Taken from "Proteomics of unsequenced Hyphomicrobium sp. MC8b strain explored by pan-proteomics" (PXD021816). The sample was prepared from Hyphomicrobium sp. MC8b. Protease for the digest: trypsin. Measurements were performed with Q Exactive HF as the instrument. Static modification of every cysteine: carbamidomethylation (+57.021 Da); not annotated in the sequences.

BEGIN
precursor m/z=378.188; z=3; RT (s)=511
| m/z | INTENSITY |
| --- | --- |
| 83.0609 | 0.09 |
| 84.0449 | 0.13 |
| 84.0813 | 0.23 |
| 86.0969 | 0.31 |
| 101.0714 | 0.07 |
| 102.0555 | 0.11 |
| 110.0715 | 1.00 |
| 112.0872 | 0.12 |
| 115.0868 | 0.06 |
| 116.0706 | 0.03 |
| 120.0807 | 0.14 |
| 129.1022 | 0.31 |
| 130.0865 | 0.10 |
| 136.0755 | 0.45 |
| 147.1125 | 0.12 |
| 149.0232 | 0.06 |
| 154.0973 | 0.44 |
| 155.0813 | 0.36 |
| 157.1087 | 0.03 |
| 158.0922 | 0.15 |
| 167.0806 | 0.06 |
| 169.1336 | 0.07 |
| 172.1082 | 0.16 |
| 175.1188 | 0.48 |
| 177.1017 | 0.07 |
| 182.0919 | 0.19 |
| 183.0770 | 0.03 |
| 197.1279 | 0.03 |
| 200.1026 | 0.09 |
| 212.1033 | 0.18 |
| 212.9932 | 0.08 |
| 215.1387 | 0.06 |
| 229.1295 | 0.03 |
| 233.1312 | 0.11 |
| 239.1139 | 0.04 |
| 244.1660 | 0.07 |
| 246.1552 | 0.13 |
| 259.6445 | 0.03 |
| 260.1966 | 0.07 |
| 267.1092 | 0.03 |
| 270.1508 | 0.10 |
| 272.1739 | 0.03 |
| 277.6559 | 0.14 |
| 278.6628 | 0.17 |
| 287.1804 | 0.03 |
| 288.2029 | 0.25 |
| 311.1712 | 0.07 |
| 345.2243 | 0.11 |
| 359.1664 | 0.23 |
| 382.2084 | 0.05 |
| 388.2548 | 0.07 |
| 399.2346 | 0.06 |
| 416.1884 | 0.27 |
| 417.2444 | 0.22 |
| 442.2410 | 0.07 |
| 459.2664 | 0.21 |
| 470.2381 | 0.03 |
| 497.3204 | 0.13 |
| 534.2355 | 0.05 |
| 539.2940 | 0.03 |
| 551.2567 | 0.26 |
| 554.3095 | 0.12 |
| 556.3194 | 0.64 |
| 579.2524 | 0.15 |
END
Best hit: RSDGYHELR, probability 99%
Monoisotopic mass: 1131.5421 Da
Cleavages seen: 6 of 8
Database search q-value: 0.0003
Residues whose order the peaks leave open: R1-D3
Explained peaks:
84.0449 → Imm-E-H2O
86.0969 → Imm-L/I
102.0555 → Imm-E
110.0715 → Imm-H
112.0872 → Imm-R-NH3
136.0755 → Imm-Y
157.1087 → y1-H2O
158.0922 → y1-NH3
175.1188 → y1
277.6559 → y4++
288.2029 → y2
359.1664 → b3
399.2346 → y3-H2O
416.1884 → b4
417.2444 → y3
551.2567 → a5
554.3095 → y4
579.2524 → b5